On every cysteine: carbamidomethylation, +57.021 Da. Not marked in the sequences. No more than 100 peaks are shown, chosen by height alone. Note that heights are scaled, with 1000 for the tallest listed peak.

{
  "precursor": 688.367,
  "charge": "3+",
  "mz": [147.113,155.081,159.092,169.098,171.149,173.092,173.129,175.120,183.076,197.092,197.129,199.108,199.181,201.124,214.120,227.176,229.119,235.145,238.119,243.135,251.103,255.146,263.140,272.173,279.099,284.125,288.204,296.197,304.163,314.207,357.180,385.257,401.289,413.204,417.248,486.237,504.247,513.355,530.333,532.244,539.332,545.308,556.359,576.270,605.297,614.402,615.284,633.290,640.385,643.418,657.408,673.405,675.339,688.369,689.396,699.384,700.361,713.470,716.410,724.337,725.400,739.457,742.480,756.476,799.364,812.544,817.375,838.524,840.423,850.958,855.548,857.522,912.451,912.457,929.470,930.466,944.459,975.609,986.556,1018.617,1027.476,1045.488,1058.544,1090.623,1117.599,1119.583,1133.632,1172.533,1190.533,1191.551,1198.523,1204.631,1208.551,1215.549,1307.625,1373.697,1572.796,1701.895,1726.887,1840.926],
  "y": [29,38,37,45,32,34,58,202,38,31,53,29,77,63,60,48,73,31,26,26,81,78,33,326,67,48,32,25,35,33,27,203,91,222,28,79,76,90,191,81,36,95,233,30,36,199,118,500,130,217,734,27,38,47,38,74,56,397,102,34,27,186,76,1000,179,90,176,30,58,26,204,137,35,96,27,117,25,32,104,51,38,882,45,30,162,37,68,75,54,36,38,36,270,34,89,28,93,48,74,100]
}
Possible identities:
1. TPASFEPSIDYVVTK(+43.01)IPR - fairly high
Elemental formula: C94H147N23O29; Monoisotopic mass: 2062.0735 Da; Bonds covered: 14 of 17
Peak annotations: internal PA 169.098, internal SI-CO 173.129, y1+ 175.120, b2+ 199.108, internal SI 201.124, internal ID 229.119, internal YV-CO 235.145, internal DY-CO 251.103, y2-NH3+ 255.146, internal YV 263.140, y2+ 272.173, internal DY 279.099, b4+ 357.180, y3+ 385.257, internal PSID 413.204, b5-H2O+ 486.237, b5+ 504.247, internal PASFE 532.244, y4-NH3+ 539.332, y4+ 556.359, internal PSIDY 576.270, a6+ 605.297, b6-H2O+ 615.284, b6+ 633.290, y5-NH3+ 640.385, y5+ 657.408, internal PSIDYV 675.339, p+++ 688.369, y6+ 756.476, b8-H2O+ 799.364, b8+ 817.375, y7-NH3+ 838.524, y7+ 855.548, b9-H2O+ 912.451, b9+ 930.466, y8+ 1018.617, b10-H2O+ 1027.476, b10+ 1045.488, y9+ 1133.632, b11-H2O+ 1190.533, b11+ 1208.551, b12+ 1307.625

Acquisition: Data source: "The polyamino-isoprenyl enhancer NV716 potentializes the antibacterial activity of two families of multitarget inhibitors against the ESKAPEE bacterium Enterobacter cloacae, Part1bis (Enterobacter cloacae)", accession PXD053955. Sampled organism(s): Enterobacter cloacae. Sample details: strain: ATCC 23355; material: cell lysate; extract: streptavidin enrichment of click-labelled proteins. The peptides come from proteins digested with trypsin. The instrument was Q Exactive Plus. Charge deconvolution was applied to those fragments whose charge was readable.